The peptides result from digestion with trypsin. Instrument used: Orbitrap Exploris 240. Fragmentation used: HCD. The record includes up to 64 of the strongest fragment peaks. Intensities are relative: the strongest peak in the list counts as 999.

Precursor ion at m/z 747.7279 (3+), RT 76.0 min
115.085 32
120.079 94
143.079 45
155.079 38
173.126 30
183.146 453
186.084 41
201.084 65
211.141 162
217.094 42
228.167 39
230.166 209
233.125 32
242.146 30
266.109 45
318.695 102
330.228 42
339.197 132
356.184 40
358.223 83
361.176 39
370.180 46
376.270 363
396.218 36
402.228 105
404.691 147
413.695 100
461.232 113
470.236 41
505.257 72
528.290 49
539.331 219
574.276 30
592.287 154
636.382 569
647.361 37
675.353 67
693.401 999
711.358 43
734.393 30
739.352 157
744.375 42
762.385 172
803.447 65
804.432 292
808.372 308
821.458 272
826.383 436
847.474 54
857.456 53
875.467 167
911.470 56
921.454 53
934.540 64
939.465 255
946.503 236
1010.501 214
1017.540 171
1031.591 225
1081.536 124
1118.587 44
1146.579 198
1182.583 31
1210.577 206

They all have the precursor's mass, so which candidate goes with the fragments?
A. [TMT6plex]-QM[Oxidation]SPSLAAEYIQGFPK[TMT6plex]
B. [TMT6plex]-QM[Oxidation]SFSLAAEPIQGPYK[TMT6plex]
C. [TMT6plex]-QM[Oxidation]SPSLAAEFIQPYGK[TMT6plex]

B = [TMT6plex]-QM[Oxidation]SFSLAAEPIQGPYK[TMT6plex]. b and y ions matched in the spectrum: 4 for A, 17 for B and 7 for C.

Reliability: 99%
Peak annotations: y_4 (693.401) | y_3 (636.382) | int. PI-CO (183.146) | b_5 (826.383) | y_1 (376.270) | b_5-H2O (808.372) | y_5-NH3 (804.432) | y_5 (821.458) | b_6 (939.465) | b_7-CH4SO (946.503) | y_7 (1031.591) | y_2 (539.331) | b_7 (1010.501) | whole tag (230.166) | b_9 (1210.577) | b_9-CH4SO (1146.579) | b_5-CH4SO (762.385) | b_8-CH4SO (1017.540) | b_6-CH4SO (875.467) | int. PI (211.141) | b_4 (739.352) | b_3 (592.287) | int. PIQ (339.197) | b_8 (1081.536) | y_3^2 (318.695) | imm. F (120.079) | b_1 (358.223) | b_2 (505.257) | b_4-CH4SO (675.353) | int. AE (201.084) | y_6 (934.540) | a_6 (911.470) | b_6-H2O (921.454) | b_3-CH4SO (528.290) | int. AA (143.079) | a_4 (711.358) | a_1 (330.228) | int. QG (186.084) | int. GP (155.079) | int. PIQG (396.218) | int. AA-CO (115.085) | a_9 (1182.583) | b_3-H2O (574.276) | int. IQ (242.146)